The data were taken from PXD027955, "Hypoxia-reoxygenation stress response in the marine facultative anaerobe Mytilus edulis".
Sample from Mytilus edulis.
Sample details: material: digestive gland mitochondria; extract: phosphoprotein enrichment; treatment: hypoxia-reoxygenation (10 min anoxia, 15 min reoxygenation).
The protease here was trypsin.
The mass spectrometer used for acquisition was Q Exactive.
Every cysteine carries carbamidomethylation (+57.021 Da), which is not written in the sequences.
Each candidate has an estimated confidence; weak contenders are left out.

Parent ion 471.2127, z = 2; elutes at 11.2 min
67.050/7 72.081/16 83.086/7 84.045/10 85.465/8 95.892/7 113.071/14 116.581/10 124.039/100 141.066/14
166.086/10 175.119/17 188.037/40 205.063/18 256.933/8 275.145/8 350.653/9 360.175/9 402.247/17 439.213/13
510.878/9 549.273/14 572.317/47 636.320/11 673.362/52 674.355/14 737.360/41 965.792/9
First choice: GM[+15.9949]TSM[+15.9949]GAVR
Reliability: firm
Also possible: nothing close
Mods: oxidation on M2 and oxidation on M5
Precursor mass error: +0.2 ppm
Explained intensity: 51%
Residues whose order the peaks leave open: G1-M2, G6-V8
Peak assignments: y_1 175.119, y_4 402.247, y_5 549.273, y_5^2 275.145, y_6 636.320, y_7 737.360, b_2 205.063, y_6-CH4SO 572.317, y_7-CH4SO 673.362, y_7-H2O^2 360.175, b_2-CH4SO 141.066, prec-CH4SO^2 439.213, immonium V 72.081